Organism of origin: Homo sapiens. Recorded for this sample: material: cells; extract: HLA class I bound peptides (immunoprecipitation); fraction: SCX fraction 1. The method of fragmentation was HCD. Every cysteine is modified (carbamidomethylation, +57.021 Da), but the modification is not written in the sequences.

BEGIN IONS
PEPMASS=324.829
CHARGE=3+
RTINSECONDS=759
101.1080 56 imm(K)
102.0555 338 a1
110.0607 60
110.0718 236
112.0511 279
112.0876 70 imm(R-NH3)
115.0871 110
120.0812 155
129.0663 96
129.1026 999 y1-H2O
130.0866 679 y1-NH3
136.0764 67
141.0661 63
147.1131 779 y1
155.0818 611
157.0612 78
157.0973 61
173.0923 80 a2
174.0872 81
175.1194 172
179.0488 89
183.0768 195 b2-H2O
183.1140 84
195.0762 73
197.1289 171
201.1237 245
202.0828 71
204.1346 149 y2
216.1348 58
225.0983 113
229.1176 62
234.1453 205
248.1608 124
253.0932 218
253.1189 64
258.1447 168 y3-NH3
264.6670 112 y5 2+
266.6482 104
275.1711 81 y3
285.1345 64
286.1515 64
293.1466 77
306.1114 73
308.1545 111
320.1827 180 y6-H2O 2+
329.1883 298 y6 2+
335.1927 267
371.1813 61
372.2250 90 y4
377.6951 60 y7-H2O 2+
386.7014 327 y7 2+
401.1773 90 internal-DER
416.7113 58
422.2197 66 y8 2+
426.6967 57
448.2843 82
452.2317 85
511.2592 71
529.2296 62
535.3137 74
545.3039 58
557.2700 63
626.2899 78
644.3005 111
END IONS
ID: EADERPAGK (confidence 99%)
Theoretical neutral mass: 971.4672 Da
Share of listed intensity explained: 48%
Bond coverage: 8 of 8
Protein: Myoferlin (MYOF, Q9NZM1)
Taxon: Homo sapiens
Observed mass: 971.465 Da